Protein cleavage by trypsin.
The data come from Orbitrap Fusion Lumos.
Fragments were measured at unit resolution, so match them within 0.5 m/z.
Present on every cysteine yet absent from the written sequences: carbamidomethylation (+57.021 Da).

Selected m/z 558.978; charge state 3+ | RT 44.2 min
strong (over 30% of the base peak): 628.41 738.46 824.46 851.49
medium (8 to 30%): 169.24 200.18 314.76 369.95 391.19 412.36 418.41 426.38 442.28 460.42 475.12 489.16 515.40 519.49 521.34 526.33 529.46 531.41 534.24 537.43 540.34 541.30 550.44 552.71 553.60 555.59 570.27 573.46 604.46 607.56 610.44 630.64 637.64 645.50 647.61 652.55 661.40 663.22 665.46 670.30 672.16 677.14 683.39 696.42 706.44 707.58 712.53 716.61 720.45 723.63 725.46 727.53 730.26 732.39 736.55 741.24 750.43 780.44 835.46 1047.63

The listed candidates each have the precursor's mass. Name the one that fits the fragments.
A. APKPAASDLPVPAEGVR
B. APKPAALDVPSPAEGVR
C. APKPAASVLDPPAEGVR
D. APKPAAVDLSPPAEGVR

The answer is A.

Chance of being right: 99%
Ions assigned: 169.24 [b2] | 314.76 [y6²⁺] | 369.95 [b8²⁺] | 426.38 [b9²⁺] | 442.28 [y4-H2O] | 460.42 [y4 or y9-H2O²⁺] | 531.41 [y5] | 570.27 [y11²⁺] | 628.41 [y6] | 720.45 [b8-H2O] | 727.53 [y7] | 738.46 [b8] | 824.46 [y8] | 851.49 [b9] | 1047.63 [b11]